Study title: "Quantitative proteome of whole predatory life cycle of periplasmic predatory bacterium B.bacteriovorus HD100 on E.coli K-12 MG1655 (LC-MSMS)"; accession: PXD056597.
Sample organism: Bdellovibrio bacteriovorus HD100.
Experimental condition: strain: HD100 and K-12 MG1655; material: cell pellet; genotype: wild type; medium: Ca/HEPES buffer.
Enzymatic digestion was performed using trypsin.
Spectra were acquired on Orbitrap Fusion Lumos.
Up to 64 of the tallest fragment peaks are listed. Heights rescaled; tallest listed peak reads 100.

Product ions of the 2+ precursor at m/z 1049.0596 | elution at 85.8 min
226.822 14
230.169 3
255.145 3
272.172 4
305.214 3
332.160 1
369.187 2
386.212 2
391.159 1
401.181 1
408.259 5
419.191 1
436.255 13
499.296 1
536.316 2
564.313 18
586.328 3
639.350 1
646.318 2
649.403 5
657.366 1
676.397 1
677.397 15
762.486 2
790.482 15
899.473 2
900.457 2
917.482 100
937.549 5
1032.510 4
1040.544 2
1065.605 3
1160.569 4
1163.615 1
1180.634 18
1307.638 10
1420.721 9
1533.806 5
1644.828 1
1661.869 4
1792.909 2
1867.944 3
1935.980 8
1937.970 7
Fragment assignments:
917.482	y8
564.313	b2
1180.634	b7
677.397	b3
790.482	b4
436.255	b1
1307.638	y11
1420.721	y12
649.403	a3
1533.806	y13
937.549	b5
408.259	a1
1032.510	y9
1661.869	y14
1160.569	y10
272.172	y2
1065.605	b6
255.145	y2-17
305.214	cleaved tag
586.328	y5
369.187	y3-17
1040.544	p-17^2
646.318	internal-PYASLN
900.457	y8-17
536.316	a2
762.486	a4
899.473	y8-18
386.212	y3
657.366	y6
332.160	internal-PYA
391.159	internal-FQD
1644.828	y14-17
499.296	y4
1163.615	b7-17
419.191	internal-PYAS
Proposed peptide: (tmtpro)-MQIIFQDPYASLNPR (99%)
Molecular formula: C89[13C]7H150N22[15N]2O26S | Calculated monoisotopic mass: 2096.1049 Da | Matched intensity: 87% | Cleavages seen: 12 of 14 | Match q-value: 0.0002 | Measured neutral mass: 2096.105 Da | Stretches of unproven order: P8-Y9, P14-R15